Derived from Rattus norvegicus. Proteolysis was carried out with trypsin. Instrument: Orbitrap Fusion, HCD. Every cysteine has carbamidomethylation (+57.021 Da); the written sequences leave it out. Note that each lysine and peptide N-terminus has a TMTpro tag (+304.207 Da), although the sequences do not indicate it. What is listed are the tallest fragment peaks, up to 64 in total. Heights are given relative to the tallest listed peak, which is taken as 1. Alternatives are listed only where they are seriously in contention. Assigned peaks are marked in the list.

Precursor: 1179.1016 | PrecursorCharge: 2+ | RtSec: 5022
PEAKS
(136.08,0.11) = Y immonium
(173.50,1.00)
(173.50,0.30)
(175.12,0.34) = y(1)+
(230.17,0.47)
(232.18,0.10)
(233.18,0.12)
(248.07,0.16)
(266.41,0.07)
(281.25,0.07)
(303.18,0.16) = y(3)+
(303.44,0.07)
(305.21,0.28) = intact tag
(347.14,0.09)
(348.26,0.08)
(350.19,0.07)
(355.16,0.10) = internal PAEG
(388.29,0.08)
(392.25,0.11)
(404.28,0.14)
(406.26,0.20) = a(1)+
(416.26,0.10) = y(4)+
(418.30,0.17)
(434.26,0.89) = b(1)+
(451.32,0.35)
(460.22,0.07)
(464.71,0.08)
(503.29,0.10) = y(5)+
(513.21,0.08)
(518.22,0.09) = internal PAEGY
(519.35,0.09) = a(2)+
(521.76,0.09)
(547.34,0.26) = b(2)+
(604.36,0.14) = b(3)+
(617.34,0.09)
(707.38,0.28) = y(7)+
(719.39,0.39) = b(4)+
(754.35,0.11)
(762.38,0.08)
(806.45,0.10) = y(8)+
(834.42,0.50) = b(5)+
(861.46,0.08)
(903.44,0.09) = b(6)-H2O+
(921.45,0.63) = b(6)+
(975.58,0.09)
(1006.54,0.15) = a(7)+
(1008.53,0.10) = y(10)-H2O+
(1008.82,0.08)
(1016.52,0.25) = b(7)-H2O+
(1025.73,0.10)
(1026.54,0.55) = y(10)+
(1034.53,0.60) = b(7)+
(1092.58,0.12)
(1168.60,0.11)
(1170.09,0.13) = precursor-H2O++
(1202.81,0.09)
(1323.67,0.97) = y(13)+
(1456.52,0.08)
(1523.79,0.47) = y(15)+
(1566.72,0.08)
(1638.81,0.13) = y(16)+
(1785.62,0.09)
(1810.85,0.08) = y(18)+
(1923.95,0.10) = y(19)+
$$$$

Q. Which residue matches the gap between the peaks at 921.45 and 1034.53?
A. They sit 113.08 apart, and that matches leucine or isoleucine (L/I) (residue mass 113.08).

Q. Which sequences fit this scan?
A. ELGDDSLPAEGYVGFSLGAR
Match confidence: 99%

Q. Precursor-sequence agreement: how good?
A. Error in ppm: +0.6 (calculated m/z 1179.1008).

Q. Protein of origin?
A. Ankyrin-3 (Ank3, O70511), residues 899 to 918 (other genes whose proteins hold it: 1).

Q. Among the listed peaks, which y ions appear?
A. y1, y3, y4, y5, y7, y8, y10, y13, y15, y16, y18 and y19.

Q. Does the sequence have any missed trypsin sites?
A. The peptide contains none.